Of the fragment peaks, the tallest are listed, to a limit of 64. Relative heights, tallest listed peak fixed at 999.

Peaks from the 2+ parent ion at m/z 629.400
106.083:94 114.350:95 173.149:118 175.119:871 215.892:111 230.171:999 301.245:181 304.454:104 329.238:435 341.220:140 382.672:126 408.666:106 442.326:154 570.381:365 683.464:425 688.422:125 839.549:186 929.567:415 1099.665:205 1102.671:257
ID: (tmt)-VIQLVGMLR
Confidence: 0.50
Alternative assignments: (tmt)-VLQLVGMLR (prob. 0.50)
Leucine and isoleucine cannot be told apart here.
Neutral mass: 1256.785 Da
Identified fragments (first sequence): 230.171: whole tag, 175.119: y1, 329.238: b1, 683.464: b4, 929.567: y8, 570.381: b3, 839.549: b6, 301.245: a1, 442.326: b2, 341.220: int. QLV, 688.422: y6

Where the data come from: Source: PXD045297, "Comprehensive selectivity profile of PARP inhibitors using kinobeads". organism=Homo sapiens. Experimental condition: material: lysate mix of HEK293, K-562, HepG2 cells and placenta; method: kinobeads pull-down, TMT labelled. Protein digestion was performed with trypsin.